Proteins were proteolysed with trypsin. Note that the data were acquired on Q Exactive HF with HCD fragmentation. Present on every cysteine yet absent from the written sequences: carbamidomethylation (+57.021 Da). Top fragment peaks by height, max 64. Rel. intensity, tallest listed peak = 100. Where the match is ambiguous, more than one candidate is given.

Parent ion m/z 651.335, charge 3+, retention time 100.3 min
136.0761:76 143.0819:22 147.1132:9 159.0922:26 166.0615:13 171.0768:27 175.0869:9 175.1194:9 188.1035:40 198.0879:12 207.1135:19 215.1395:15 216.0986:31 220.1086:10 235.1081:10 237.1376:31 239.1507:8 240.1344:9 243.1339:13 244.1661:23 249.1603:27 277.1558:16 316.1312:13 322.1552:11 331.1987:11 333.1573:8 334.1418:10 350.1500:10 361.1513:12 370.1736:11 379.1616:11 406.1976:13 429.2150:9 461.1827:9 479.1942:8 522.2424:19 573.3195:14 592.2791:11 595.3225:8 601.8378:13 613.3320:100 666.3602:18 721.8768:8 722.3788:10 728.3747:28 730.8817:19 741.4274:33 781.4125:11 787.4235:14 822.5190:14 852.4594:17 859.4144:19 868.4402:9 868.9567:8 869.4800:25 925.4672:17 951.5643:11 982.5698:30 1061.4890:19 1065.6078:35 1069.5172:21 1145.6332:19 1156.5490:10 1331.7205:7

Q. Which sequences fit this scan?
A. {"NTYLEWYLQKPGQSPK": "99%"}

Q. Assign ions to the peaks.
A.
- imm Y, 136.0761
- y1, 147.1132
- imm W, 159.0922
- a2, 188.1035
- b2-H2O, 198.0879
- LE-CO internal, 215.1395
- b2, 216.0986
- LE internal, 243.1339
- y2, 244.1661
- YL-CO internal, 249.1603
- YL internal, 277.1558
- EW internal, 316.1312
- WY-CO internal, 322.1552
- y3, 331.1987
- WY internal, 350.1500
- b3-H2O, 361.1513
- PGQS internal, 370.1736
- b3, 379.1616
- YLE internal, 406.1976
- LEW internal, 429.2150
- EWY-H2O internal, 461.1827
- EWY internal, 479.1942
- y10++, 573.3195
- YLEW internal, 592.2791
- y6-H2O, 595.3225
- y6, 613.3320
- y11++, 666.3602
- y12-H2O++, 721.8768
- y12-H2O++ isotope, 722.3788
- y12++, 730.8817
- y7, 741.4274
- y13++, 787.4235
- y8-NH3, 852.4594
- y14++, 868.9567
- y8, 869.4800
- y9, 982.5698
- y10, 1145.6332
- y11, 1331.7205

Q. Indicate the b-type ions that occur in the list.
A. b2 and b3.

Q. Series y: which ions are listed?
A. y1, y2, y3, y6, y7, y8, y9, y10, y11, y12, y13 and y14.

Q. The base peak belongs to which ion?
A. The signal at m/z 613.3320 corresponds to y6, namely the last 6 residues (PGQSPK), charge 1+.